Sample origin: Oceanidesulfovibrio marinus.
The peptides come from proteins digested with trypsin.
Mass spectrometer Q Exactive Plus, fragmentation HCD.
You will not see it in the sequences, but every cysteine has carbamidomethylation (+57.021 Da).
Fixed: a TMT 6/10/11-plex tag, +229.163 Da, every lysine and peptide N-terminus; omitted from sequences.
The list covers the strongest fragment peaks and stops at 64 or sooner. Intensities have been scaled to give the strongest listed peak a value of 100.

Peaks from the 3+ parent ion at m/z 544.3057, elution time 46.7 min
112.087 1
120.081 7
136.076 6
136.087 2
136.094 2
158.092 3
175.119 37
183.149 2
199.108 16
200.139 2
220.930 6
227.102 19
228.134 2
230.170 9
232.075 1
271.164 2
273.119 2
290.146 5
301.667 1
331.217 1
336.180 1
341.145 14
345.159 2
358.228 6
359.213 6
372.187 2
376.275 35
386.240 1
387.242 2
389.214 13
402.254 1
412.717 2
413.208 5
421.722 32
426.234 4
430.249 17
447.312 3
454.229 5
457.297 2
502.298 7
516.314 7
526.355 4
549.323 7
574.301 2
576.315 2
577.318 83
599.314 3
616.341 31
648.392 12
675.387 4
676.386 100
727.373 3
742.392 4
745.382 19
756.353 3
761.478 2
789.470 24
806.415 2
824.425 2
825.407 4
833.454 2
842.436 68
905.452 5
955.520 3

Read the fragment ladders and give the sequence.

The precursor appears at m/z 544.3057 with charge 3+; its neutral mass is 1629.895 Da.

With water plus a proton (19.018) as the starting point, the y ladder from the C-terminus reads:
y1 175.119: +156.101 = R
y2 290.146: +115.027 = D
y3 389.214: +99.068 = V
y4 502.298: +113.084 = L/I
y5 616.341: +114.043 = N
y6 745.382: +129.041 = E
y7 842.436: +97.054 = P
y8 955.520: +113.084 = L/I
From the final y ion to the whole peptide (MH+): 675.38 = residues left unassigned

With a proton (1.007) as the starting point, the b ladder from the N-terminus reads:
b1 359.213: +358.206 = E with the terminal +229.16
b2 430.249: +71.036 = A
b3 577.318: +147.069 = F
b4 676.386: +99.068 = V
b5 789.470: +113.084 = L/I

Peptide match EAFVLPENIVDR; calc. mass 1629.893 Da. The mass differences alone cannot distinguish L from I.

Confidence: 99%
Labelled peaks: 175.119 [y1] | 290.146 [y2] | 389.214 [y3] | 502.298 [y4] | 616.341 [y5] | 745.382 [y6] | 842.436 [y7] | 421.722 [y7^2] | 955.520 [y8] | 359.213 [b1] | 430.249 [b2] | 577.318 [b3] | 676.386 [b4] | 789.470 [b5] | 158.092 [y1-NH3] | 273.119 [y2-NH3] | 372.187 [y3-NH3] | 599.314 [y5-NH3] | 727.373 [y6-H2O] | 824.425 [y7-H2O] | 825.407 [y7-NH3] | 412.717 [y7-H2O^2] | 413.208 [y7-NH3^2] | 331.217 [a1] | 402.254 [a2] | 549.323 [a3] | 648.392 [a4] | 761.478 [a5] | 199.108 [internal-PE-CO] | 200.139 [internal-NI-CO] | 227.102 [internal-PE] | 228.134 [internal-NI] | 341.145 [internal-PEN] | 454.229 [internal-LPEN] | 112.087 [imm. R-NH3] | 120.081 [imm. F] | 230.170 [cleaved tag]